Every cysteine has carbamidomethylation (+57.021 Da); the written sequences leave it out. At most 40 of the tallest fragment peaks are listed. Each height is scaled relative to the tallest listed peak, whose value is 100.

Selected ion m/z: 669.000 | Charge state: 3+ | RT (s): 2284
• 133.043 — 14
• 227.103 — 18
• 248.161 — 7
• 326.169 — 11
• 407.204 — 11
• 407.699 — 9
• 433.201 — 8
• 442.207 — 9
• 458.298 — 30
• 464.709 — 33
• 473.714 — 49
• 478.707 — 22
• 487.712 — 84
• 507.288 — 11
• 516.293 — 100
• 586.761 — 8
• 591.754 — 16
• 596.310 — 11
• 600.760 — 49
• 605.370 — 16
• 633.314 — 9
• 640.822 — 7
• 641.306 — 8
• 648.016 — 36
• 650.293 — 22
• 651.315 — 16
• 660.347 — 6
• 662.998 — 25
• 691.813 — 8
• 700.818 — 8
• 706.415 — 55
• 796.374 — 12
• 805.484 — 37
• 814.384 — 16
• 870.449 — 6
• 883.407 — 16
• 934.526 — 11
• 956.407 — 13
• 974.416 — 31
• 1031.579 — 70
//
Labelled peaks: y2 = 248.161 | y4 = 458.298 | y5 = 605.370 | y6 = 706.415 | y7 = 805.484 | y8 = 934.526 | y9 = 1031.579 | y9^2 = 516.293 | y10^2 = 596.310 | b6 = 814.384 | b6^2 = 407.699 | b7 = 974.416 | b7^2 = 487.712 | b9^2 = 600.760 | b10^2 = 650.293 | b11^2 = 700.818 | y9-18^2 = 507.288 | b5-18 = 633.314 | b6-18 = 796.374 | b7-18 = 956.407 | b7-18^2 = 478.707 | b9-18^2 = 591.754 | b11-18^2 = 691.813 | p-18^3 = 662.998 | internal PE = 227.103 | internal PEV = 326.169 | immonium C(cam) = 133.043
ID: EHRLDYCPEVTFPLTK
Reliability: almost certain
PTMs: only the fixed ones
Explained intensity: 77%
Bond coverage: 8 of 15
Stretches of unproven order: E1-Y6, P13-L14, T15-K16

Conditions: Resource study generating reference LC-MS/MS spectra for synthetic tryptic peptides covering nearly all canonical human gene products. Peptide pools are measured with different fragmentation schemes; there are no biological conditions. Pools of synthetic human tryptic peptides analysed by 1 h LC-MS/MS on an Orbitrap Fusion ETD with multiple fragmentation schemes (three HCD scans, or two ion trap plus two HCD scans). Recorded for this sample: run type: standard. How were the ions fragmented? By HCD. The peptides are synthetic standards.